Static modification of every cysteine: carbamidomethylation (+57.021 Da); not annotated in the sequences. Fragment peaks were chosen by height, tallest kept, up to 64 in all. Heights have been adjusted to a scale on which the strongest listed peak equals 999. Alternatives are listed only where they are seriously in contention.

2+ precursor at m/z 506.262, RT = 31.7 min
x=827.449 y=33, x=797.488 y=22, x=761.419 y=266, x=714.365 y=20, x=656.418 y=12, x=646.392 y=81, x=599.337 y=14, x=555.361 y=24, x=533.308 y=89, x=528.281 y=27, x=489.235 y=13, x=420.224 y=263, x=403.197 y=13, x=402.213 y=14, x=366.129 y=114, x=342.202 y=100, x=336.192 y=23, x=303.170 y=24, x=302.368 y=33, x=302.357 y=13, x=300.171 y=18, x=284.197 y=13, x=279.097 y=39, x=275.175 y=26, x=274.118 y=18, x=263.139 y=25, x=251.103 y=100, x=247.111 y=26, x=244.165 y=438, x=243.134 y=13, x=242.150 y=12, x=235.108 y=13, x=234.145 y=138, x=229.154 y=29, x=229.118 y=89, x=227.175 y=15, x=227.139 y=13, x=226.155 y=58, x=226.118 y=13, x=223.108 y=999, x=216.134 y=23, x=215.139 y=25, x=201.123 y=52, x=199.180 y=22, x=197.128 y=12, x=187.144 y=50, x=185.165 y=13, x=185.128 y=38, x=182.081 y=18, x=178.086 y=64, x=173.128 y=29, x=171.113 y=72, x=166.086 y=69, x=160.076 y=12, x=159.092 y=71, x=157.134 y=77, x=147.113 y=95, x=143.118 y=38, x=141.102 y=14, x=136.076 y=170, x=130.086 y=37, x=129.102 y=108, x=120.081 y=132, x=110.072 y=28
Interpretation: SYDLIWSK
Probability: 99%
Also possible: none
Formula: C48H70N10O14
Theoretical neutral mass: 1010.5073 Da
Explained intensity: 65%
Order not fixed by the main ion series: S1-Y2
Labelled peaks:
147.113 y1
234.145 y2
420.224 y3
533.308 y4
646.392 y5
761.419 y6
251.103 b2
366.129 b3
129.102 y1-H2O
130.086 y1-NH3
216.134 y2-H2O
402.213 y3-H2O
403.197 y3-NH3
223.108 a2
199.180 internal LI-CO
201.123 internal DL-CO
227.175 internal LI
229.118 internal DL
274.118 internal WS
279.097 internal YD
300.171 internal IW
342.202 internal DLI
528.281 internal DLIW
136.076 imm(Y)
159.092 imm(W)

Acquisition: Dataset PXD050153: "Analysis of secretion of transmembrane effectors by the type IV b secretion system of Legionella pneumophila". The sample derives from Legionella pneumophila. Protease used: trypsin. Instrument: Q Exactive, HCD.